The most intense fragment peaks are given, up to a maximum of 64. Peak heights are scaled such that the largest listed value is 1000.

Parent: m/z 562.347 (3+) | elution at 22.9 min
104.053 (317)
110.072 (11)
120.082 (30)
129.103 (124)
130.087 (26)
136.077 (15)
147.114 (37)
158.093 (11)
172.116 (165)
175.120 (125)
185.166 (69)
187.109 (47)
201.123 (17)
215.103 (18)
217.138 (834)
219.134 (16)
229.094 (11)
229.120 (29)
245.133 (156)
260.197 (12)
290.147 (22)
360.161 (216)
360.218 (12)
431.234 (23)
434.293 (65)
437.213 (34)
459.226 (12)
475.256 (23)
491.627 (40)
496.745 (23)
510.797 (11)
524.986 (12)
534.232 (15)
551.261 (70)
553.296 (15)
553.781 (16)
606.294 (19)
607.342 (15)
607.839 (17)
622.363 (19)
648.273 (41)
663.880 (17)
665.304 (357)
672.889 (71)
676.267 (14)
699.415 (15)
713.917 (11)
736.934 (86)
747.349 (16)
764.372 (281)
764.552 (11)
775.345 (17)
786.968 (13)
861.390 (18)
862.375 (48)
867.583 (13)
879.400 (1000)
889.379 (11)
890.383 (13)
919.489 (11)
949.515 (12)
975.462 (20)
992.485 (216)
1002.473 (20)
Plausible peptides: {"LVKTNFDLRPAGIIK": "90%"}
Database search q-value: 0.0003
Species: Acididesulfobacillus acetoxydans
Order not fixed by the main ion series: L1-V2, N5-D7, L8-I13
Peak annotations: y1 +K (147.114), y2 +I (260.197), y8 (867.583), y8++ (434.293), y11++ +NFD (622.363), y12++ +T (672.889), y13++ +K (736.934), y13+++ (491.627), y1-H2O (129.103), y1-NH3 (130.087), y12-H2O++ (663.880), a2 (185.166), imm(F) (120.082)
Likely co-fragmented peptide: MLDVNNFDR, charge 2, m/z 562.27; its peaks: y1 (175.120), b2 (245.133), y2 (290.147), b3 (360.161), y3 (437.213), b4 (459.226), y4 (551.261), y5 (665.304), y6 (764.372), y7 (879.400), y8 (992.485)

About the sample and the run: Sample: Acididesulfobacillus acetoxydans. Sample conditions: strain: DSM 29876; material: cells; medium: anoxic basal medium with glycerol and yeast extract; time: mid-exponential phase; treatment: sulfate as electron acceptor (20 mM sulfate). The proteins underwent trypsin digestion. The peptide ions were fragmented by HCD; the mass spectrometer was Orbitrap Exploris 480.